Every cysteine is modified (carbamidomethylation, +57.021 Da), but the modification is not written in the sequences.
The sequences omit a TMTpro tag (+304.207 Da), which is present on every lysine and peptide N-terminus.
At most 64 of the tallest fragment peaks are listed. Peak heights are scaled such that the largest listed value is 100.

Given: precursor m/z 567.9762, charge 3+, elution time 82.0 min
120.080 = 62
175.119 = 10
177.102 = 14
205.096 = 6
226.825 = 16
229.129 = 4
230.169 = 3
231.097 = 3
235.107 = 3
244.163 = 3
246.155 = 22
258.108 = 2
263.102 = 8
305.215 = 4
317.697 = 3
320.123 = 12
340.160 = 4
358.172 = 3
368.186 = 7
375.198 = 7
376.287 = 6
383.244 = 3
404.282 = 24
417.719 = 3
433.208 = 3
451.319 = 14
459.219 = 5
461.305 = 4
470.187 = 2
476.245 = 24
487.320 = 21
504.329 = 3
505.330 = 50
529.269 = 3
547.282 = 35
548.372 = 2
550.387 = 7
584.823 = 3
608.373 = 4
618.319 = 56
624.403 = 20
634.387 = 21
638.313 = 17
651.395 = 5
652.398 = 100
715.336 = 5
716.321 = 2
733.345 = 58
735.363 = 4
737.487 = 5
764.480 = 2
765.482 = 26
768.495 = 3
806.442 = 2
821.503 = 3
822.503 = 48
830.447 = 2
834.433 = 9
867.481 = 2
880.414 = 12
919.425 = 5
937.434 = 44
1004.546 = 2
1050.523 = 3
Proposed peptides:
1. VTFLGFDAATEAR | 0.99
Modifications: only the fixed ones
Formula: C71[13C]7H121N17[15N]2O23
Precursor mass error: +0.6 ppm
Matched intensity: 85%
Bond coverage: 12 of 12
Order taken from the database: none
Assignments:
175.119	y1
246.155	y2
375.198	y3
476.245	y4
547.282	y5
618.319	y6
733.345	y7
880.414	y8
937.434	y9
1050.523	y10
404.282	b1
505.330	b2
652.398	b3
765.482	b4
822.503	b5
229.129	y2-NH3
358.172	y3-NH3
459.219	y4-NH3
529.269	y5-H2O
715.336	y7-H2O
716.321	y7-NH3
919.425	y9-H2O
487.320	b2-H2O
634.387	b3-H2O
376.287	a1
624.403	a3
737.487	a4
177.102	int GF-CO
205.096	int GF
231.097	int TE
235.107	int FD-CO
258.108	int DAA
263.102	int FD
320.123	int GFD
433.208	int LGFD
120.080	immonium F
305.215	cleaved tag

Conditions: The peptides come from proteins digested with trypsin. Acquired on Orbitrap Fusion Lumos.